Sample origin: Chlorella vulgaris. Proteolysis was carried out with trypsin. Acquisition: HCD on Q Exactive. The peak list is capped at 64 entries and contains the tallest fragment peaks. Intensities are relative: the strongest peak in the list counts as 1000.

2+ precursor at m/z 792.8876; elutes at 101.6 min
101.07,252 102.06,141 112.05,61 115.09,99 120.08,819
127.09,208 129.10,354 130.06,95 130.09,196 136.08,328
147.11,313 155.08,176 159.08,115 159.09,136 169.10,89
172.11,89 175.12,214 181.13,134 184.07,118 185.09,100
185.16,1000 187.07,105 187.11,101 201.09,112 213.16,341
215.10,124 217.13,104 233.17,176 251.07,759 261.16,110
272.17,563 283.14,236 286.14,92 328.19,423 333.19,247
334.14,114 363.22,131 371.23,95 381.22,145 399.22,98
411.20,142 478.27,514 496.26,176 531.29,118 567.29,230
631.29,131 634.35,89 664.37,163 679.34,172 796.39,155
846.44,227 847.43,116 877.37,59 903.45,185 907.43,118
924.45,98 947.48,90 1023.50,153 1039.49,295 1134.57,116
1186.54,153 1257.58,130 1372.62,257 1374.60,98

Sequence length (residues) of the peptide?
13 residues.

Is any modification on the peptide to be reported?
Nope.

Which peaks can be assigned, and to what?
147.11 is y1 +K; 333.19 is y2 +W; 496.26 is y3 +Y; 567.29 is y4 +A; 796.39 is y6 +TQ; 924.45 is y7 +Q; 1039.49 is y8 +D; 1186.54 is y9 +F; 1257.58 is y10 +A; 1372.62 is y11 +D; 213.16 is b2 +LV; 328.19 is b3 +D; 399.22 is b4 +A; 129.10 is y1-18; 130.09 is y1-17; 907.43 is y7-17; 185.16 is a2; 371.23 is a4; 159.08 is internal DA-28; 187.07 is internal DA; 187.11 is internal VD-28; 215.10 is internal VD; 286.14 is internal VDA; 334.14 is internal DAF; 101.07 is imm Q; 120.08 is imm F; 136.08 is imm Y; 159.09 is imm W

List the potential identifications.
LVDAFDQTQAYWK
Estimated probability: 0.99

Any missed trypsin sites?
No site was missed.